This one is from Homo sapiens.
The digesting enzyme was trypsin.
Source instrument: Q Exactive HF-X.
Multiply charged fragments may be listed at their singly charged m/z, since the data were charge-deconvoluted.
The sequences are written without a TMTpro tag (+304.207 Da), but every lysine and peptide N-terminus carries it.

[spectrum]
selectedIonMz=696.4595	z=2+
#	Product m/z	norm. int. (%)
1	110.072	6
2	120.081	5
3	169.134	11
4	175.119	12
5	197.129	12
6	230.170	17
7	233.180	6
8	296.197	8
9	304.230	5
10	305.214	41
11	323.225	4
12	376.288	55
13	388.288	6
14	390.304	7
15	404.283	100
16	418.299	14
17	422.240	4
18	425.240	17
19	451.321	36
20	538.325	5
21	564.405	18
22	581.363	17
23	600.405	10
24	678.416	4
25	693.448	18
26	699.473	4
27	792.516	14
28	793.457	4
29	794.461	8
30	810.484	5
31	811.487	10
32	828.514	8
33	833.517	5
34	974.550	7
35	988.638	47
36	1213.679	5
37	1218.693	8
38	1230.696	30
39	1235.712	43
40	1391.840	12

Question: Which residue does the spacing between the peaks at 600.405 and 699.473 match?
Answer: The gap amounts to 99.068; the matching residue is valine (V) at residue mass 99.068.

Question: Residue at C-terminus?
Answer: Lysine, written K.

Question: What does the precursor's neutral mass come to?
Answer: Computed: 1390.904 Da. Method: (m/z − 1.00728) × 2.

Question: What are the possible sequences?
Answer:
- VPVVEIK - 98%

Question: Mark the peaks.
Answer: 169.134 (internal-PV-CO), 197.129 (internal-PV), 296.197 (internal-PVV), 305.214 (whole tag), 376.288 (a1), 404.283 (b1), 425.240 (internal-PVVE), 451.321 (y1), 538.325 (internal-PVVEI), 564.405 (y2), 600.405 (b3), 693.448 (y3), 699.473 (b4), 792.516 (y4), 828.514 (b5), 988.638 (y6)

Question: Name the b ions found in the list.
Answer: b1, b3, b4 and b5.